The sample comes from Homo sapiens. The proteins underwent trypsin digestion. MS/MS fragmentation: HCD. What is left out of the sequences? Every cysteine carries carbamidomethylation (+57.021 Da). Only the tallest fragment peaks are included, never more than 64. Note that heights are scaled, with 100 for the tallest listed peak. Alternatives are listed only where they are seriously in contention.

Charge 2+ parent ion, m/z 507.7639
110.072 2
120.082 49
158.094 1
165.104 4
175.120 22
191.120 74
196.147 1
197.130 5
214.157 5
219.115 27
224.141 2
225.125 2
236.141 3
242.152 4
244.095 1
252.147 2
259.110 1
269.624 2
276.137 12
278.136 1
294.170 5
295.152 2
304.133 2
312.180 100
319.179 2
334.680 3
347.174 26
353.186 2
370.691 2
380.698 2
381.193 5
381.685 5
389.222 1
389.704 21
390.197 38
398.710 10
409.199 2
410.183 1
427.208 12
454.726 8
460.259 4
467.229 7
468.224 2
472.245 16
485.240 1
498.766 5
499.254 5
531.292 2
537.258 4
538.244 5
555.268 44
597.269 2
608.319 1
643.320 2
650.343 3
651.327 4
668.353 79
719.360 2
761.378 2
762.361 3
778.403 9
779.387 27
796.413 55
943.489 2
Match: AFQLQDHR [0.99]
Modified residues: none; Chemical formula: C44H67N15O13; Matched intensity: 90%; Bond coverage: 7 of 7; Source protein: Serine/threonine-protein phosphatase with EF-hands 1 (PPEF1, O14829); Position in protein: 491-498; Species: Homo sapiens; Measured neutral mass: 1013.513 Da; Residues the ladder does not order: none
Peak labels: 110.072 is immonium H | 120.082 is immonium F | 158.094 is y1-NH3 | 175.120 is y1 | 191.120 is a2 | 214.157 is internal QL-CO | 219.115 is b2 | 242.152 is internal QL | 244.095 is internal QD | 269.624 is y4-NH3²⁺ | 276.137 is internal FQ | 278.136 is y4²⁺ | 294.170 is y2-H2O | 295.152 is y2-NH3 | 312.180 is y2 | 319.179 is a3 | 334.680 is y5²⁺ | 347.174 is b3 | 389.222 is internal FQL | 389.704 is y6-H2O²⁺ | 390.197 is y6-NH3²⁺ | 398.710 is y6²⁺ | 409.199 is y3-H2O | 410.183 is y3-NH3 | 427.208 is y3 | 460.259 is b4 | 472.245 is y7²⁺ | 485.240 is internal QLQD | 499.254 is parent-NH3²⁺ | 537.258 is y4-H2O | 538.244 is y4-NH3 | 555.268 is y4 | 650.343 is y5-H2O | 651.327 is y5-NH3 | 668.353 is y5 | 778.403 is y6-H2O | 779.387 is y6-NH3 | 796.413 is y6 | 943.489 is y7